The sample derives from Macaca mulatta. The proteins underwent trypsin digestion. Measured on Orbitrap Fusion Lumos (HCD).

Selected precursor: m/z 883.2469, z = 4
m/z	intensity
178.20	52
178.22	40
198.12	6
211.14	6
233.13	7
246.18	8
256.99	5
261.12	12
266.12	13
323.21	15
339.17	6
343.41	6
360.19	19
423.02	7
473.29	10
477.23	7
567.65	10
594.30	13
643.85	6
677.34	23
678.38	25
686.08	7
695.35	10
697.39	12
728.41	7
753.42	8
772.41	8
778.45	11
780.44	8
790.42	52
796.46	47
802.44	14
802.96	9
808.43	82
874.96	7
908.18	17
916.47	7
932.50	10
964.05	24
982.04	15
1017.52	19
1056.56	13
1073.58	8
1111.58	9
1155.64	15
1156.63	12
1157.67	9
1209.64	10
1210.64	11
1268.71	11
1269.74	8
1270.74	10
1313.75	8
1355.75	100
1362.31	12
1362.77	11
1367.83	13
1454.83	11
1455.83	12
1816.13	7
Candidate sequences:
1. HQQTVTIPPKSSLSVPYVIVPLKTGQQEVEVK | 90%
Precursor mass error: +0.8 ppm; Matched intensity: 57%; Bond coverage: 13 of 31; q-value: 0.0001; Order not fixed by the main ion series: H1-Q2, Q3-V5, P8-V15, P21-K23, G25-E30, V31-K32
Annotated peaks:
211.14  int(IP)
233.13  int(PY-CO)
246.18  y2
261.12  int(PY)
266.12  b2
323.21  int(PPK)
339.17  b6-H2O++
360.19  int(VPY)
477.23  b4-H2O
567.65  b16+++
594.30  b5
643.85  b12-H2O++
677.34  b6-H2O
678.38  y12++
695.35  b6
780.44  a7
790.42  b7-H2O
802.44  b15++
808.43  b7
908.18  y25+++
916.47  y8
932.50  b17++
964.05  y17++
982.04  b18++
1017.52  y9
1355.75  y12
1454.83  y13
1455.83  b27-NH3++